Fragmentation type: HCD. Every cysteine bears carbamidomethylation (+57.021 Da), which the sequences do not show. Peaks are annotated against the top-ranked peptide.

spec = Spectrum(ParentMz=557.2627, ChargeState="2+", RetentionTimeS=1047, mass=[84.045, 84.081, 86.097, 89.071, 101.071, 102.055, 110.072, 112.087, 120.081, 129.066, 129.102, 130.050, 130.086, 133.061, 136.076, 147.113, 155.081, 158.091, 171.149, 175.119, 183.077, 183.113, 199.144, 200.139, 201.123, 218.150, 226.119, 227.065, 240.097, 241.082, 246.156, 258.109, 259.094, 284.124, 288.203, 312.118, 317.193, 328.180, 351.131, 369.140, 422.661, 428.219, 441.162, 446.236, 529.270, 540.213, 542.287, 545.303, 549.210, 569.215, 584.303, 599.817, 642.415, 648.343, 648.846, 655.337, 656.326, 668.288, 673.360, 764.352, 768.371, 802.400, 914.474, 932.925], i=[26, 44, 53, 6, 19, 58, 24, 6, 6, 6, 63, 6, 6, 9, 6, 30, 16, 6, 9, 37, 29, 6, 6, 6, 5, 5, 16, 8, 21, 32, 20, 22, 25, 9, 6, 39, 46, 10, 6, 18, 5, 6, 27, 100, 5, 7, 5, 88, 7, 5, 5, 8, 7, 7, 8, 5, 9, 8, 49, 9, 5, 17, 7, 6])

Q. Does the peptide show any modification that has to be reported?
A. Yes, modified as follows: cyclisation to pyroglutamate on the N-terminus.

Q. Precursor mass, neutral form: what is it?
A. 1112.511 Da; that is (m/z − 1.00728) times 2.

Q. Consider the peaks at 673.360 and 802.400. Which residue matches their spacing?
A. The gap is 129.040, which matches glutamate (E), residue mass 129.043.

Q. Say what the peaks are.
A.
m/z 84.05: a1
m/z 101.07: immonium Q
m/z 102.06: immonium E
m/z 112.09: immonium R-NH3
m/z 155.08: a2
m/z 158.09: y1-NH3
m/z 175.12: y1
m/z 183.08: b2
m/z 240.10: internal EQ-H2O
m/z 241.08: internal EE-H2O
m/z 246.16: y2
m/z 258.11: internal EQ
m/z 259.09: internal EE
m/z 284.12: a3
m/z 312.12: b3
m/z 317.19: y3
m/z 328.18: y6-H2O^2
m/z 428.22: y4-H2O
m/z 441.16: b4
m/z 446.24: y4
m/z 545.30: y5
m/z 569.22: b5
m/z 668.29: b6
m/z 673.36: y6
m/z 802.40: y7

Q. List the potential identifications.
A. (pyro)-QAEEQVEAAR (confidence 99%)

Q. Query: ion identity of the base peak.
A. The identity of the m/z 446.236 peak is y4: the last 4 residues (EAAR), charge 1+.

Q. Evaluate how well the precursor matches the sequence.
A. +0.9 ppm, based on a calculated m/z of 557.2622.

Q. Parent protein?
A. Helicase SRCAP (SRCAP, Q6ZRS2), residues 2334 to 2343.